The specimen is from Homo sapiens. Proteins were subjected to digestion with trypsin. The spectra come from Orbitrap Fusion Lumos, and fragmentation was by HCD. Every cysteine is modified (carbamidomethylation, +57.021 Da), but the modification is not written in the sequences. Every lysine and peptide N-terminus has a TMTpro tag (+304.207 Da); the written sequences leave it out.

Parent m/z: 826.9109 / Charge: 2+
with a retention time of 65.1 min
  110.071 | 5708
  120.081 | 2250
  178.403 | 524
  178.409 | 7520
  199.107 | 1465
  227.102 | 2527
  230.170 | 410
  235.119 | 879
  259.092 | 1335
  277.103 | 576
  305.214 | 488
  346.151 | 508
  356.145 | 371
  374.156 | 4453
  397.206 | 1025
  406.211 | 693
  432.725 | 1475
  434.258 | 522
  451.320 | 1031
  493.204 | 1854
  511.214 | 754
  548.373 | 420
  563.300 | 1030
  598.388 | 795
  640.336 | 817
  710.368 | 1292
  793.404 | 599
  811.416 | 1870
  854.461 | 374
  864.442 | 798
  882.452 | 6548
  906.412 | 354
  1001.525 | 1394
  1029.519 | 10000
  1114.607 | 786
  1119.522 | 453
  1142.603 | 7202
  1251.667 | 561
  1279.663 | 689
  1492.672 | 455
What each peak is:
- H immonium, 110.071
- F immonium, 120.081
- int. PE-CO, 199.107
- int. PE, 227.102
- int. HP, 235.119
- y(2)-H2O, 259.092
- y(2), 277.103
- whole tag, 305.214
- y(3)-H2O, 356.145
- y(3), 374.156
- b(1), 434.258
- y(4)-H2O, 493.204
- y(4), 511.214
- b(2), 563.300
- b(8)^2+, 640.336
- b(3), 710.368
- b(4)-H2O, 793.404
- b(4), 811.416
- a(5), 854.461
- b(5)-H2O, 864.442
- b(5), 882.452
- a(6), 1001.525
- b(6), 1029.519
- a(7), 1114.607
- b(7), 1142.603
- a(8), 1251.667
- b(8), 1279.663
Peptide: EEFTAFLHPEE
Assignment confidence: high, 99%
Modifications: only the fixed ones
Theoretical neutral mass: 1651.8054 Da
Intensity explained: 78%
Cleavages seen: 9 of 10
Precursor neutral mass: 1651.807 Da
Order not fixed by the main ion series: none